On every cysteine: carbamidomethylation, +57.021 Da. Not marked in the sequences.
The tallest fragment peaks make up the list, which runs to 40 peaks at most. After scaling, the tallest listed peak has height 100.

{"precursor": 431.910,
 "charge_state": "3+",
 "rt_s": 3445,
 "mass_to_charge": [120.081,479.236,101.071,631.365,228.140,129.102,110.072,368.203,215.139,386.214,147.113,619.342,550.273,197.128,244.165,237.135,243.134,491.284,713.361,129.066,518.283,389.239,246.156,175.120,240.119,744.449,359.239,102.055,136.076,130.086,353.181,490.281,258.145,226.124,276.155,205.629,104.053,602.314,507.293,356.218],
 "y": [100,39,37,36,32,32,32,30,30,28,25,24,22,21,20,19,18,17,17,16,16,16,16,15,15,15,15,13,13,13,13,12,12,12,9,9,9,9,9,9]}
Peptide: HVNQALIELEK (confidence 99%)
Modified residues: none
Chemical formula: C57H96N16O18
Calculated mass: 1292.7089 Da
Source protein: Ferritin (NEMVEDRAFT_v1g191126, A7SLM6)
Species: Nematostella vectensis
Measured neutral mass: 1292.708 Da
Stretches of unproven order: H1-V2, N3-Q4
Fragment annotation: 147.113 y1 +K, 276.155 y2 +E, 389.239 y3 +L, 518.283 y4 +E, 631.365 y5 +I, 744.449 y6 +L, 237.135 b2 +HV, 479.236 b4 +NQ, 240.119 b4(2+), 550.273 b5 +A, 129.102 y1-H2O, 130.086 y1-NH3, 258.145 y2-H2O, 356.218 internal LIE, 101.071 Q immonium, 102.055 E immonium, 110.072 H immonium

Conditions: Taxon: Nematostella vectensis. Protease for the digest: trypsin. Measured on Q Exactive (HCD).